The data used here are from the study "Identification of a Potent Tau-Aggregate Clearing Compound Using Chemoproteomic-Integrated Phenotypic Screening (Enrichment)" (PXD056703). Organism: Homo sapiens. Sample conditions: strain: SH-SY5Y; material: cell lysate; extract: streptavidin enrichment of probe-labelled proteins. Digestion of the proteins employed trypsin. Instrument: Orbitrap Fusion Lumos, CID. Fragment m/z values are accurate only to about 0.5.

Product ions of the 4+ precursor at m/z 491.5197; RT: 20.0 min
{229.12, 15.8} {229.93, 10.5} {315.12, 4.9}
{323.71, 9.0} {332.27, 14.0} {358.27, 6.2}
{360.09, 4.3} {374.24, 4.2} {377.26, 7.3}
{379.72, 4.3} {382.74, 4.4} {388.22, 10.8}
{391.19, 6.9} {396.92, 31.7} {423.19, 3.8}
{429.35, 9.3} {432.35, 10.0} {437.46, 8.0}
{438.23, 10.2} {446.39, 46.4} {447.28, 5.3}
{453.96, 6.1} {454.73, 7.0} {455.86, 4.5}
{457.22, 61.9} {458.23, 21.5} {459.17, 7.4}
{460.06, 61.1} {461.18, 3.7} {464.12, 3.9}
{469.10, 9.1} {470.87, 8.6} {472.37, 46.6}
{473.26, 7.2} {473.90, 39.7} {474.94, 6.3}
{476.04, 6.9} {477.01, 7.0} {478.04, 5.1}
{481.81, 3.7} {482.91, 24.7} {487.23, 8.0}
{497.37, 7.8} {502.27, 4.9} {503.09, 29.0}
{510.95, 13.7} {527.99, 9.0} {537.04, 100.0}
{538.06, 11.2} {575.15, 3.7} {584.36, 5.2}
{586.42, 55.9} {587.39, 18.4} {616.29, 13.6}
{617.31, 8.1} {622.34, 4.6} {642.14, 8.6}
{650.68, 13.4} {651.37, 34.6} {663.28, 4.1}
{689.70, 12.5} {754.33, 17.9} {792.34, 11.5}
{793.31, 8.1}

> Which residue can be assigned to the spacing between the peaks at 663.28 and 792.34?
The separation is 129.06, consistent with glutamate (E) at residue mass 129.04.

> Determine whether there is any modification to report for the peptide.
Yes, report a TMT 6/10/11-plex tag on K10.

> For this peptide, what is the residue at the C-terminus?
Arginine, i.e. R.

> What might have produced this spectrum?
VLHNAQEVEK[TMT6plex]EPGQR, probability 99%

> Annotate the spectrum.
229.12 [y4 2+], 332.27 [b6 2+ or b3-H2O], 360.09 [y3], 396.92 [b7 2+], 446.39 [b8 2+], 457.22 [y4], 458.23 [y4 M+1], 460.06 [b10 3+], 464.12 [b4], 472.37 [y6 2+], 487.23 [prec-H2O 4+], 503.09 [b11 3+], 510.95 [b9 2+], 537.04 [y7 2+], 586.42 [y5 or y8 2+], 663.28 [b6], 689.70 [b10 2+], 754.33 [b11 2+], 792.34 [b7]

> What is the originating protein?
DNA ligase 3 (LIG3, P49916), residues 454 to 468.

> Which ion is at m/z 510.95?
m/z 510.95 corresponds to b9 2+, i.e. the first 9 residues (VLHNAQEVE), charge 2+.

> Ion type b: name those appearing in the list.
b4, b6, b7, b8, b9, b10 and b11.

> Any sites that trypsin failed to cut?
1 (after K10).